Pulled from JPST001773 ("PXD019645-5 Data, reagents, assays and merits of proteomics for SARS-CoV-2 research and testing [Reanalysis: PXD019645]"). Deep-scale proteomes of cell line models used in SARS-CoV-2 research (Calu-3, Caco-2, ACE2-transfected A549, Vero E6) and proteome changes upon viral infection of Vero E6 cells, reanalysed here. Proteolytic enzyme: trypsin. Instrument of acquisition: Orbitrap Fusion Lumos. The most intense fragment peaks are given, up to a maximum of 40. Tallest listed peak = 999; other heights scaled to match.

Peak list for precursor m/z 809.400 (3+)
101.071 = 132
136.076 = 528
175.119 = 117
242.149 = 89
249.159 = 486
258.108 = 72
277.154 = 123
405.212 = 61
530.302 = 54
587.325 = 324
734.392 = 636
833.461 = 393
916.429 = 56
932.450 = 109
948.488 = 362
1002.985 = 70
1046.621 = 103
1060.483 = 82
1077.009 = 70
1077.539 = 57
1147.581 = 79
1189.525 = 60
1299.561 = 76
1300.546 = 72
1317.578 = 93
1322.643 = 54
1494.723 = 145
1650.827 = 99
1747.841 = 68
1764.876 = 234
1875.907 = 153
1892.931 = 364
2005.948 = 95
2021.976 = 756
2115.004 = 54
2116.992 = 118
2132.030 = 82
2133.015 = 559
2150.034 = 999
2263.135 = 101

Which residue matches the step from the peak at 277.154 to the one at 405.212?
It works out to 128.058, which fits glutamine (Q) (residue mass 128.059).

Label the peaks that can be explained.
  175.119 y1 +R
  530.302 y4 +NLQ
  587.325 y5 +G
  734.392 y6 +F
  833.461 y7 +V
  948.488 y8 +D
  1147.581 y10 +AQ
  1494.723 y13 +PYS
  1650.827 y14 +R
  1764.876 y15 +N
  1892.931 y16 +Q
  2021.976 y17 +E
  2150.034 y18 +Q
  2263.135 y19 +L
  277.154 b2 +YL
  405.212 b3 +Q
  932.450 b7
  1747.841 y15-17
  1875.907 y16-17
  1002.985 y17-17^2
  2132.030 y18-18
  2133.015 y18-17
  249.159 a2
  242.149 LQ internal
  258.108 QE internal
  101.071 Imm-Q
  136.076 Imm-Y

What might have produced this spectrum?
#1 YLQEQNRPYSAQDVFGNLQR | 0.99